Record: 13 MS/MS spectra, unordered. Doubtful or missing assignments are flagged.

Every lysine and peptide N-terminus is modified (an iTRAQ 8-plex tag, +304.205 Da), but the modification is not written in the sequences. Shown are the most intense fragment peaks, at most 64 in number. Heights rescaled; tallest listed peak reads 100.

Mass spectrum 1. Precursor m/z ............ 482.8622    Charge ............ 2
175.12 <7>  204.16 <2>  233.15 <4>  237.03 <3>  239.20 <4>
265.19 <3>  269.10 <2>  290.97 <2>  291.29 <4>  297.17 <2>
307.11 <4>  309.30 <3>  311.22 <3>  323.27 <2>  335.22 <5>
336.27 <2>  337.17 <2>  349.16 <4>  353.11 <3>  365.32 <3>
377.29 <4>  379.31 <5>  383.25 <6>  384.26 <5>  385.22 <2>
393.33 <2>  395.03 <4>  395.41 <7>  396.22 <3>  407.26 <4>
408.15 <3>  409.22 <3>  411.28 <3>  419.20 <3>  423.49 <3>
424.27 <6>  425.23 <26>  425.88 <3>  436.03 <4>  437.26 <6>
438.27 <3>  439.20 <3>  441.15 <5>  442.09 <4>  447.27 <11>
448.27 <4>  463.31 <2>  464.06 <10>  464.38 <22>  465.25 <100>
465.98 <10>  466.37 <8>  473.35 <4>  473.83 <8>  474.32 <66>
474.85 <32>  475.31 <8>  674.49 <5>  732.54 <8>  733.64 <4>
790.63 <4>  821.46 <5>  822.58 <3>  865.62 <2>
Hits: unknown

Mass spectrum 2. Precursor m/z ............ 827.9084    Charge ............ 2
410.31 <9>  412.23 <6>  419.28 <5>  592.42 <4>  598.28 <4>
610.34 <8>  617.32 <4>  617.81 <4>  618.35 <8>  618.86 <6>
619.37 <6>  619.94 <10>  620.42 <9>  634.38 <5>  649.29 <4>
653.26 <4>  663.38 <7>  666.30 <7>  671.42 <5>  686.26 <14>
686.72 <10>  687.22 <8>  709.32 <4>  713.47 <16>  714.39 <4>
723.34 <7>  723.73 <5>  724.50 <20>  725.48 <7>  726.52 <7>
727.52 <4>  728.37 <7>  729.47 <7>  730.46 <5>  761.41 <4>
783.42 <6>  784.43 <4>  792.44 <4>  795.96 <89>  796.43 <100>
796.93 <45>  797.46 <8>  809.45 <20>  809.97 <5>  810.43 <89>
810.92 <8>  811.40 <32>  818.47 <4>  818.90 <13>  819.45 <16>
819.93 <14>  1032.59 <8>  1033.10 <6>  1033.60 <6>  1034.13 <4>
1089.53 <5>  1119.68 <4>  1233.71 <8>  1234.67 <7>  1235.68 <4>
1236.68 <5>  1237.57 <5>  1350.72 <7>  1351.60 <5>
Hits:
1. NFYFLEM(+15.99)NTR	strong, 90%
Calculated monoisotopic mass: 1653.8128 Da
Explained peaks:
* 419.28 = b(1)
* 618.86 = y(9)++
* 649.29 = y(5)-NH3
* 666.30 = y(5)
* 729.47 = b(3)
* 761.41 = y(6)-H2O
* 818.90 = parent-H2O++
* 1089.53 = y(8)
* 1236.68 = y(9)

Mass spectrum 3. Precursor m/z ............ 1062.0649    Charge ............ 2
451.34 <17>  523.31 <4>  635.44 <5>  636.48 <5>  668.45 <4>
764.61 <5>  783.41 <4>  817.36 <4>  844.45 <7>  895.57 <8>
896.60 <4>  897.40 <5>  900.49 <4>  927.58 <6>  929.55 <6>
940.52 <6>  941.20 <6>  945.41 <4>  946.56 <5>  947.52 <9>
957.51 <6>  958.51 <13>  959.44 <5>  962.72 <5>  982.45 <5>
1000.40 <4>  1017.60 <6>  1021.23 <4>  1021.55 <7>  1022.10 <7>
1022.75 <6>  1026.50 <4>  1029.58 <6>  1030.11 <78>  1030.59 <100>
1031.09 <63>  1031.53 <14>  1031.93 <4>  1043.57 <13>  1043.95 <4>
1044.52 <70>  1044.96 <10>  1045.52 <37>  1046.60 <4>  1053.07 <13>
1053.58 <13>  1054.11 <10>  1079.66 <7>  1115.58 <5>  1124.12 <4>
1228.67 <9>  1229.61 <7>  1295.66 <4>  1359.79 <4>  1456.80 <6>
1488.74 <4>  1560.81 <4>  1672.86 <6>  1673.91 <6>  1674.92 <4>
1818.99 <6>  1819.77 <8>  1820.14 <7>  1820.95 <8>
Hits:
1. SYLNM(+15.99)DAIMEAIK	very strong, 99%
Calculated monoisotopic mass: 2122.1264 Da
Explained peaks:
* 451.34 = y(1)
* 635.44 = y(3)
* 668.45 = b(3)
* 895.57 = y(5)
* 896.60 = y(5) iso1
* 929.55 = b(5)
* 1026.50 = b(6)-H2O
* 1044.52 = b(6)
* 1053.07 = parent-H2O++
* 1079.66 = y(7)
* 1115.58 = b(7)
* 1228.67 = b(8)
* 1229.61 = b(8) iso1
* 1359.79 = b(9)
* 1488.74 = b(10)
* 1672.86 = b(12)
* 1673.91 = b(12) iso1

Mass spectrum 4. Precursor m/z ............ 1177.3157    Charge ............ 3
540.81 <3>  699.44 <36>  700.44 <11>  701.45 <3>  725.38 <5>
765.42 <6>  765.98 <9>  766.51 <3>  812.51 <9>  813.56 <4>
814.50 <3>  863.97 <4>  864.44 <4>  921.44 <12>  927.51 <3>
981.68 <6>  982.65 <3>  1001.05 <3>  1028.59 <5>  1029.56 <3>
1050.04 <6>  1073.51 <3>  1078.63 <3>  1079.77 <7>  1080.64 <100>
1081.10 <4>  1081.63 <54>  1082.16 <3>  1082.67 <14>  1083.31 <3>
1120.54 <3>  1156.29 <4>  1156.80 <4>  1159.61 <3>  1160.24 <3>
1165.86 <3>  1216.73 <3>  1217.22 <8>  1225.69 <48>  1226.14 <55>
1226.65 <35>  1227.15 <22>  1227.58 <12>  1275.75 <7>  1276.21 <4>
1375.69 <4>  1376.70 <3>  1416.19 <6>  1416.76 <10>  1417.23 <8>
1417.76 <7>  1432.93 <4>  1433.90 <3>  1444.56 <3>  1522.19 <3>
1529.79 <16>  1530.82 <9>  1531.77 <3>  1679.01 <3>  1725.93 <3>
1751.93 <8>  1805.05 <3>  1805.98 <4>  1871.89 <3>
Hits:
1. VAPAPAAVVPPTGPGM(+15.99)APVPTGVFTDIPISNIR	strong, 85%
2. VAPAPAAVVPPTGP(+15.99)GMAPVPTGVFTDIPISNIR	very weak, 5%
Calculated monoisotopic mass: 3528.9321 Da
Explained peaks (top candidate):
* 699.44 = y(6)
* 700.44 = y(6) iso1
* 812.51 = y(7)
* 813.56 = y(7) iso1
* 864.44 = b(7)-H2O
* 927.51 = y(8)
* 981.68 = b(8)
* 982.65 = b(8) iso1
* 1028.59 = y(9)
* 1029.56 = y(9) iso1
* 1080.64 = b(9)
* 1159.61 = b(10)-H2O
* 1226.14 = y(24)++
* 1375.69 = b(12)
* 1376.70 = b(12) iso1
* 1416.76 = b(27)++
* 1432.93 = b(13)
* 1433.90 = b(13) iso1
* 1529.79 = y(14)
* 1530.82 = y(14) iso1
* 1725.93 = y(16)
* 1805.05 = b(17)
* 1805.98 = b(17) iso1

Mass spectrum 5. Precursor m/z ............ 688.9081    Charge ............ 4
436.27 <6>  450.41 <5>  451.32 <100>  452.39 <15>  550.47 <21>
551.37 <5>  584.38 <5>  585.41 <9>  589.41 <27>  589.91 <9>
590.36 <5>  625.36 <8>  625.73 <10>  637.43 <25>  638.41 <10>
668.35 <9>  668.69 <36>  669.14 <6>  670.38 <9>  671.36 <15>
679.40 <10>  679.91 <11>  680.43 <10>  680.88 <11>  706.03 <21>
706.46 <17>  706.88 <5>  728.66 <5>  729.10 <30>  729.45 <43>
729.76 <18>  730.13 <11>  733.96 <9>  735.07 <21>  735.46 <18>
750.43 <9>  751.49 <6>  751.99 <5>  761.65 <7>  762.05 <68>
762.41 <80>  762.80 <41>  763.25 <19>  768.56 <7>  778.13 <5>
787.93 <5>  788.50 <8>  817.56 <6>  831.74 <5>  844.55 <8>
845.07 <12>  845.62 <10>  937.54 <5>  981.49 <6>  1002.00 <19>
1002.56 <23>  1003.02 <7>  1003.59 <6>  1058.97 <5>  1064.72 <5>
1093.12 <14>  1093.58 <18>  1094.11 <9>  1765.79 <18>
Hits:
1. MPVIKPDIANWELSVK	very strong, 99%
Calculated monoisotopic mass: 2751.6125 Da
Explained peaks:
* 436.27 = b(1)
* 451.32 = y(1)
* 452.39 = y(1) iso1
* 550.47 = y(2)
* 551.37 = y(2) iso1
* 589.41 = b(5)++
* 625.73 = y(8)++
* 637.43 = y(3)
* 638.41 = y(3) iso1
* 670.38 = y(12)+++
* 750.43 = y(4)
* 751.99 = b(8)++
* 788.50 = y(11)++
* 844.55 = b(10)++
* 937.54 = b(11)++
* 1002.56 = b(12)++
* 1058.97 = b(13)++
* 1093.12 = b(14)-H2O++

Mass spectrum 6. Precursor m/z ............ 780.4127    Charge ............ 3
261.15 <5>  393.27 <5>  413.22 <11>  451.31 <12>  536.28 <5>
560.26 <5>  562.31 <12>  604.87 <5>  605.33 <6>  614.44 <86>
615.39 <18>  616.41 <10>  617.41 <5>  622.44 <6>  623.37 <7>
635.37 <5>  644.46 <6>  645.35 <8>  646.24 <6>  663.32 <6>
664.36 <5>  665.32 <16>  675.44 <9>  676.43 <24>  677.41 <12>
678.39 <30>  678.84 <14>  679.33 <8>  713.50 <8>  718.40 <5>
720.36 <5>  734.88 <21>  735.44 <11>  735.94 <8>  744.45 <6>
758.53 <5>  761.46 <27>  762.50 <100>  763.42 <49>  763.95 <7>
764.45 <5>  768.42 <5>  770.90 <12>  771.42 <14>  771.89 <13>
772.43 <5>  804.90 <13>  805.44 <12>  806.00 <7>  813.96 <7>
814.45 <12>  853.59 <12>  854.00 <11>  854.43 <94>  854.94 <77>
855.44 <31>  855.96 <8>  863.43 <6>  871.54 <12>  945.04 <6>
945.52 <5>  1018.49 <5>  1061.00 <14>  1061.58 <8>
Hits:
1. EAGGNM(+15.99)SIQFLGTVYK	strong, 90%
Calculated monoisotopic mass: 2338.2452 Da
Explained peaks:
* 451.31 = y(1)
* 562.31 = b(3)
* 604.87 = b(9)++
* 614.44 = y(2)
* 615.39 = y(2) iso1
* 678.39 = b(10)++
* 713.50 = y(3)
* 734.88 = b(11)++
* 804.90 = b(13)-H2O++
* 813.96 = b(13)++
* 814.45 = y(4)
* 853.59 = y(5)-H2O
* 854.43 = b(14)-H2O++
* 871.54 = y(5)

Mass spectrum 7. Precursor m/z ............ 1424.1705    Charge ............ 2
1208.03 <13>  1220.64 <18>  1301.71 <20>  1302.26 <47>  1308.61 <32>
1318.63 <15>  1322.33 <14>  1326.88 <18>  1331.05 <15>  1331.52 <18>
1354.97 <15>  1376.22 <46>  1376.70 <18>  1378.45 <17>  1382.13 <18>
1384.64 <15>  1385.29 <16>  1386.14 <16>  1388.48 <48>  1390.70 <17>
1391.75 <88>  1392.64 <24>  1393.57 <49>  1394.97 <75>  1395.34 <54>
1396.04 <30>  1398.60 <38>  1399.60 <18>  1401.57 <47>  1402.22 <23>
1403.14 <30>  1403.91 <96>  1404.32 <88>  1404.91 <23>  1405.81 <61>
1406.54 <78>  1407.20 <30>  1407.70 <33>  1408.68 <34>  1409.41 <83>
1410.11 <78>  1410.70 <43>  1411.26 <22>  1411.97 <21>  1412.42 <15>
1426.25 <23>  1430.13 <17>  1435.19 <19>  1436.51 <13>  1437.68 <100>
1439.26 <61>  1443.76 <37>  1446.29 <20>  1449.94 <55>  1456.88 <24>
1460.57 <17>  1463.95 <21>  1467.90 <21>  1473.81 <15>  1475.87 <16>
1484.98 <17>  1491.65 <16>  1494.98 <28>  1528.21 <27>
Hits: unassigned

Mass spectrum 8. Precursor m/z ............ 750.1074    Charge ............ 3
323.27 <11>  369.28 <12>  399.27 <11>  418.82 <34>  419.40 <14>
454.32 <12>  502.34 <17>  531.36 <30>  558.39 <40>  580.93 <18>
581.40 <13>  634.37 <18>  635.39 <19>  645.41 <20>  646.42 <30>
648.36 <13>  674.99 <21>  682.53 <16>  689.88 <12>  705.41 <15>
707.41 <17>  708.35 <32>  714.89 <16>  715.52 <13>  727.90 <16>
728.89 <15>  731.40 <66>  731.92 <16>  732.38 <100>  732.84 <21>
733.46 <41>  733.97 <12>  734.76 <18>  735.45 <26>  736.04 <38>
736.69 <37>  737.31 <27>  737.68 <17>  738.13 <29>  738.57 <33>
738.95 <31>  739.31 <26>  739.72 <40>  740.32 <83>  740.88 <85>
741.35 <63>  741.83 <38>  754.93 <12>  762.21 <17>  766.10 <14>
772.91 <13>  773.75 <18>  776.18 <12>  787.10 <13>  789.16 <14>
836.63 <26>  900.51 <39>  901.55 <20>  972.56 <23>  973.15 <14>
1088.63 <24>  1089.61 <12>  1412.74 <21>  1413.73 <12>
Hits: none found

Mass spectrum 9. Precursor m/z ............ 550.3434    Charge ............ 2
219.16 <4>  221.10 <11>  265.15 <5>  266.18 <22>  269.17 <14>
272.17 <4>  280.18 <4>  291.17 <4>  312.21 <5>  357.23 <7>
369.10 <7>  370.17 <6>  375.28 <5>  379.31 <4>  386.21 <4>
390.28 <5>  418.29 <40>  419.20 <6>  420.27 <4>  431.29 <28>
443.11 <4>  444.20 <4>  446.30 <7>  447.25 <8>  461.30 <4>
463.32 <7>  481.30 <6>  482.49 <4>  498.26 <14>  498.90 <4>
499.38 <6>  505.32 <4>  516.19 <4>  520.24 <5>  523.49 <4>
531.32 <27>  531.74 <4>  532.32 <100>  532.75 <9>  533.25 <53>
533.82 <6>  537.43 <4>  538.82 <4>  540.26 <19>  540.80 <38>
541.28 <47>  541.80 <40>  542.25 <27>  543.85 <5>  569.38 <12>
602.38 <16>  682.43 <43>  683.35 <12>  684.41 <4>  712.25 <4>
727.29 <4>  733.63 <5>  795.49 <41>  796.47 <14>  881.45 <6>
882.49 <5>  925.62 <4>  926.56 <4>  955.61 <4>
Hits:
1. IIAPPER	moderate, 75%
Explained peaks:
* 390.28 = a(1)
* 418.29 = b(1)
* 419.20 = b(1) iso1
* 481.30 = y(4)-NH3
* 498.26 = y(4)
* 531.32 = b(2)
* 541.28 = parent-H2O++
* 569.38 = y(5)
* 602.38 = b(3)
* 682.43 = y(6)
* 683.35 = y(6) iso1
* 925.62 = b(6)

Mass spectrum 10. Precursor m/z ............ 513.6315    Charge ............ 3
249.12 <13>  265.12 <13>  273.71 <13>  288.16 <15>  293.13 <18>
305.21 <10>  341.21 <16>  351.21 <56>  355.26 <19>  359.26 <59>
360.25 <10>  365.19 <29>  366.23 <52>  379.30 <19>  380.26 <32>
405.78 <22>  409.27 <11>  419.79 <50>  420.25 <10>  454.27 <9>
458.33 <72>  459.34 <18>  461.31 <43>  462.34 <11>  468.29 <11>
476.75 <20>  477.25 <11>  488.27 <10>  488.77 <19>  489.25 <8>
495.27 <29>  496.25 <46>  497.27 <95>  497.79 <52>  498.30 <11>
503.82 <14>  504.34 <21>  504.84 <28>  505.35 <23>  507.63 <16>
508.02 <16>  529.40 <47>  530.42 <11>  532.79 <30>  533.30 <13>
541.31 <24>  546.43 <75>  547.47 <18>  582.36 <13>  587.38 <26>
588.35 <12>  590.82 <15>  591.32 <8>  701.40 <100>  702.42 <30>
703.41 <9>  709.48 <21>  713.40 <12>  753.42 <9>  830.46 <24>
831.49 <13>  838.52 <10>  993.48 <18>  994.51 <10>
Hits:
1. LGAYELVTGRR	moderate, 75%
Explained peaks:
* 351.21 = y(6)++
* 419.79 = b(5)++
* 497.27 = y(8)++
* 532.79 = y(9)++
* 546.43 = b(3)
* 547.47 = b(3) iso1
* 701.40 = y(6)
* 702.42 = y(6) iso1
* 709.48 = b(4)
* 830.46 = y(7)
* 831.49 = y(7) iso1
* 838.52 = b(5)
* 993.48 = y(8)
* 994.51 = y(8) iso1

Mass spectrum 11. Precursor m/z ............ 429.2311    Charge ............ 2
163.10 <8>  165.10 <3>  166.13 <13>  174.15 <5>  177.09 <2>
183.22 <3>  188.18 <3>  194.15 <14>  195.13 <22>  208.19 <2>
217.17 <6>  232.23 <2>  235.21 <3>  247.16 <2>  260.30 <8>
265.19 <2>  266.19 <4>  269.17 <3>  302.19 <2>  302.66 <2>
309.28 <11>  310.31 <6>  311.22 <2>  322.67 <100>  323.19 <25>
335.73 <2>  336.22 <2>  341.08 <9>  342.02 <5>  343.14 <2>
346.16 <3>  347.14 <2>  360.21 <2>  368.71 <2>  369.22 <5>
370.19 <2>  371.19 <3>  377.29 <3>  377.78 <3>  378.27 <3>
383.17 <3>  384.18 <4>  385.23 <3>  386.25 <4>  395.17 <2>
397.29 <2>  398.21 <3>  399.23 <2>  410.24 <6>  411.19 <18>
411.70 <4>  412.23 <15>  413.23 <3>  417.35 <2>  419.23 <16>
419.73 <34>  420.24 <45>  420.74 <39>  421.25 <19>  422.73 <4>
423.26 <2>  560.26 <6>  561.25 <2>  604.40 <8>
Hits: unknown

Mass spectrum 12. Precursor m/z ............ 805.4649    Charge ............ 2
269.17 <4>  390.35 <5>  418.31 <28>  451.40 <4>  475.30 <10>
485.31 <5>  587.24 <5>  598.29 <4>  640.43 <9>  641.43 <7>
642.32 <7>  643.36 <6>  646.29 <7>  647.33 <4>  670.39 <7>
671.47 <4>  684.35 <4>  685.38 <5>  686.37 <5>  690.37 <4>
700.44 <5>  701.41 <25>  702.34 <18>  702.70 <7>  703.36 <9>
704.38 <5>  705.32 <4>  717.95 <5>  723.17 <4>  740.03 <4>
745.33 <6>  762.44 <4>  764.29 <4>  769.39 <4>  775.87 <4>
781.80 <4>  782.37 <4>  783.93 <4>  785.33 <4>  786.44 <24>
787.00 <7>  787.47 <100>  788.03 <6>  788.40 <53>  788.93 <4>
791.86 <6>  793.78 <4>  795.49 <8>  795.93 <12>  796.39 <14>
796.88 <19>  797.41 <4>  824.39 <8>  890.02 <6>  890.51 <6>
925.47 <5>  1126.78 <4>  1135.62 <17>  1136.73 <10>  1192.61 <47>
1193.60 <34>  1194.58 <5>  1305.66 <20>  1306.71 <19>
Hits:
1. IGPITPLEFYR	weak, 60%
Explained peaks:
* 390.35 = a(1)
* 418.31 = b(1)
* 475.30 = b(2)
* 485.31 = y(3)
* 685.38 = b(4)
* 786.44 = b(5)
* 796.39 = parent-H2O++
* 824.39 = y(6)
* 925.47 = y(7)
* 1135.62 = y(9)
* 1136.73 = y(9) iso1
* 1192.61 = y(10)
* 1193.60 = y(10) iso1

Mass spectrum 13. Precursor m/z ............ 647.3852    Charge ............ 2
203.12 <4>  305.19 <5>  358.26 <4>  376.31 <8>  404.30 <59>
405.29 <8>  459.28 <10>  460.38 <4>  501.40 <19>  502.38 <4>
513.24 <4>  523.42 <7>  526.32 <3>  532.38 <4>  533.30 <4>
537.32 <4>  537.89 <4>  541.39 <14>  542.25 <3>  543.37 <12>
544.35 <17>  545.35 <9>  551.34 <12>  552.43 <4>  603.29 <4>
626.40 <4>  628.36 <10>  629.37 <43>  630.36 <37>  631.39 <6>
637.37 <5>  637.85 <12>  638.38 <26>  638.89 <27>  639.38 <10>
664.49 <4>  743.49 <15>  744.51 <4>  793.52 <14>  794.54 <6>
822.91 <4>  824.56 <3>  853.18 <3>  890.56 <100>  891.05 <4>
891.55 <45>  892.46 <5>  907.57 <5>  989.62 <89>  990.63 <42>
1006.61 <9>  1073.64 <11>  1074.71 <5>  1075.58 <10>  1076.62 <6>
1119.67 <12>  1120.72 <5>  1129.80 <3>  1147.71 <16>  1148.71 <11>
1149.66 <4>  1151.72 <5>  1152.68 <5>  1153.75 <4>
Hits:
1. VFLENVIR	strong, 85%
Calculated monoisotopic mass: 1292.7759 Da
Explained peaks:
* 376.31 = a(1)
* 404.30 = b(1)
* 405.29 = b(1) iso1
* 501.40 = y(4)
* 502.38 = y(4) iso1
* 523.42 = a(2)
* 533.30 = b(2)-H2O
* 551.34 = b(2)
* 552.43 = b(2) iso1
* 630.36 = y(5)
* 631.39 = y(5) iso1
* 638.38 = parent-H2O++
* 664.49 = b(3)
* 743.49 = y(6)
* 744.51 = y(6) iso1
* 793.52 = b(4)
* 794.54 = b(4) iso1
* 890.56 = y(7)
* 907.57 = b(5)
* 989.62 = b(6)-NH3
* 990.63 = b(6)-NH3 iso1
* 1006.61 = b(6)
* 1119.67 = b(7)
* 1120.72 = b(7) iso1

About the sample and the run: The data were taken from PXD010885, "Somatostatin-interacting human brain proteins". The sample was prepared from Homo sapiens. Sample details: material: brain frontal lobe extract; clinical group: non-dementia postmortem; extract: streptavidin affinity capture eluate with biotinylated somatostatin peptide baits; mixed baits: SST28, SST14, SST14Δ7–10 control. The proteins underwent trypsin digestion. MS2 spectra: CID, acquired on Orbitrap Fusion ETD. Fragments were measured at unit resolution, so match them within 0.5 m/z.